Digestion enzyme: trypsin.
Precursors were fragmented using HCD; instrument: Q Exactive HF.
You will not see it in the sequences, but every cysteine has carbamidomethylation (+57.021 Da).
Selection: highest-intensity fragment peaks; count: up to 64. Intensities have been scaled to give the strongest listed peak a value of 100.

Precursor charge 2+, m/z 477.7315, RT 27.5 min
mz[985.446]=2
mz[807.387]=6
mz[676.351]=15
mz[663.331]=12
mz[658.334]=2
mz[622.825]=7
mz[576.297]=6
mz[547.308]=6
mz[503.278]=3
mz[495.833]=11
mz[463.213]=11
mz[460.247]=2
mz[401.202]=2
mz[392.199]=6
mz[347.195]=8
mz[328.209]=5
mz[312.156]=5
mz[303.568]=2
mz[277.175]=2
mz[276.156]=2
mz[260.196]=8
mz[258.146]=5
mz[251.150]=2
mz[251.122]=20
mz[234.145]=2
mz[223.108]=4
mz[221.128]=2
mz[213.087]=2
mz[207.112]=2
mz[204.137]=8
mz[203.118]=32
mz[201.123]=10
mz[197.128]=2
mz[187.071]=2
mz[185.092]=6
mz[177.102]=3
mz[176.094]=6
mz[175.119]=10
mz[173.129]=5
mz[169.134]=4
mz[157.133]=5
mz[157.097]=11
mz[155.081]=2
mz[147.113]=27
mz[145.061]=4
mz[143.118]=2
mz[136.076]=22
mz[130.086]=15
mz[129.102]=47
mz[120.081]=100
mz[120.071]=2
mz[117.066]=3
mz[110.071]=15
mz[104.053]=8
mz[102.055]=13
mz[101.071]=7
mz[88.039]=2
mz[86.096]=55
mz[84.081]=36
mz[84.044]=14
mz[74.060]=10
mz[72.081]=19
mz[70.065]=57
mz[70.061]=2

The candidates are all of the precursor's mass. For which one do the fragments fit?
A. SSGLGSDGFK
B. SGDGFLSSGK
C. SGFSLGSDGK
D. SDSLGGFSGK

Option C.

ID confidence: 0.90
Ion assignments:
mz,ion
120.081,F immonium
86.096,L/I immonium
129.102,y1-H2O+
84.081,K-NH3 immonium
147.113,y1+
130.086,y1-NH3+
663.331,y7+
463.213,y5+
204.137,y2+
576.297,y6+
258.146,int. SLG
145.061,b2+
223.108,y5-H2O++
117.066,a2+
88.039,D immonium
Likely interfering peptide: FMETVAEK (2+, m/z 477.73): y2+ 276.156, y3+ 347.195, y5+ 547.308, y6+ 676.351, y7+ 807.387